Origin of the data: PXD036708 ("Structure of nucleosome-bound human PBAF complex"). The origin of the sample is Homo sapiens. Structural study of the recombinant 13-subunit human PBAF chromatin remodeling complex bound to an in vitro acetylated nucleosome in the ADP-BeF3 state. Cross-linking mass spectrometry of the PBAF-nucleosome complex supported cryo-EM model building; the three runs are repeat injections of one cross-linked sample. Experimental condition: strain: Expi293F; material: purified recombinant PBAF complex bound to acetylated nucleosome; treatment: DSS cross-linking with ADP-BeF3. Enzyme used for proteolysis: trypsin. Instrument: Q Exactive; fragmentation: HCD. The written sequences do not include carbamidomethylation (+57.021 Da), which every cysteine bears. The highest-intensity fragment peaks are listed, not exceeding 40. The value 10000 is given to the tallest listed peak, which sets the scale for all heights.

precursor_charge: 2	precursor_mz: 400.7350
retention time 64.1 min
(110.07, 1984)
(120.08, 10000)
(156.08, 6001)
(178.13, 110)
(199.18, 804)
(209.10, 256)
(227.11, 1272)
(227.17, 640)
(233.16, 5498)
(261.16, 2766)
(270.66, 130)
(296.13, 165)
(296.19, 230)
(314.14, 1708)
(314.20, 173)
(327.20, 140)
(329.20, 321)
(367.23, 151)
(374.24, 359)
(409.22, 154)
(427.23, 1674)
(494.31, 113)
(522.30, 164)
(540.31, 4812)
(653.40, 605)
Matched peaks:
mz,ion
110.07,imm. H
120.08,imm. F
156.08,y1+
199.18,int(LL-CO)
209.10,y2-H2O+
227.11,y2+
227.17,int(LL)
233.16,a2+
261.16,b2+
270.66,y5++
296.13,y3-H2O+
296.19,int(LLS-H2O)
314.14,y3+
314.20,int(LLS)
327.20,y6++
374.24,b3+
409.22,y4-H2O+
427.23,y4+
522.30,y5-H2O+
540.31,y5+
653.40,y6+
Potential peptides:
- FLLLSAH, 0.99
Modifications: none; Molecular formula: C39H61N9O9; Explained intensity: 98%; Bond coverage: 6 of 6; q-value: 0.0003; Species: Homo sapiens; Precursor neutral mass: 799.455 Da; Order taken from the database: none